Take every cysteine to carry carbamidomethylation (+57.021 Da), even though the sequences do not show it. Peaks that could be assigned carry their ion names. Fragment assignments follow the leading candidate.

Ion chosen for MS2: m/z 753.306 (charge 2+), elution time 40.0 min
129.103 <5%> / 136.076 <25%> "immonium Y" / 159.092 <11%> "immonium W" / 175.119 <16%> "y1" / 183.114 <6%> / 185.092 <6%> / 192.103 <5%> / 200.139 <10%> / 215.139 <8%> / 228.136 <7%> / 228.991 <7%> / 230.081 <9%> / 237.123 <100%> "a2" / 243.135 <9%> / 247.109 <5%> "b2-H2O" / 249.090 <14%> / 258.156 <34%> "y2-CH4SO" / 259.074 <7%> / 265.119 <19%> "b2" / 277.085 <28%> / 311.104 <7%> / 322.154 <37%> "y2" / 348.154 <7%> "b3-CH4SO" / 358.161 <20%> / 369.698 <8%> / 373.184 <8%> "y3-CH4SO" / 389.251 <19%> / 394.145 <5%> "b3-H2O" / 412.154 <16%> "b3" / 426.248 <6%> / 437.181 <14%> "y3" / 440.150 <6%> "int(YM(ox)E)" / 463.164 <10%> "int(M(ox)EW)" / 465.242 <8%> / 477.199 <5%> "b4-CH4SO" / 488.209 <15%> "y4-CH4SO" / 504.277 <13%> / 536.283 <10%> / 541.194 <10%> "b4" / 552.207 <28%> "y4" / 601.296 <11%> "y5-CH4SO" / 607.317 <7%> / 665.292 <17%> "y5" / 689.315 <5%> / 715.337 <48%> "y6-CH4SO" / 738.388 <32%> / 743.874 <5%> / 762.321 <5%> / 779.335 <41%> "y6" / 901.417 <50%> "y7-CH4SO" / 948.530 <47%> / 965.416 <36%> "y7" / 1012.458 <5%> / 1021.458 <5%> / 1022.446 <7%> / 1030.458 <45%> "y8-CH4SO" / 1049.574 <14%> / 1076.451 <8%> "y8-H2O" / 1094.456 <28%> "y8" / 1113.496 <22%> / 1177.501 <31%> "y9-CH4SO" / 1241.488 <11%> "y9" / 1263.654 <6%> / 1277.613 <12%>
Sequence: TYM(ox)EWNIDDM(ox)R
Estimated probability: 0.99
Not ruled out: n/a
Molecular formula: C63H92N16O23S2
Calculated monoisotopic mass: 1504.5963 Da
Precursor neutral mass: 1504.597 Da
Stretches of unproven order: T1-Y2
Probable co-eluting peptide: IEDVTPIPHDTIR [z=2] - b2 243.135, b3 358.161, y3 389.251, y4 504.277, y6 738.388, y8 948.530, y9 1049.574

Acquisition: Experimental condition: organism: Metallosphaera javensis; material: whole cells; treatment: none (host monoculture). Protease: trypsin. Fragmentation: HCD; instrument: Orbitrap Exploris 480.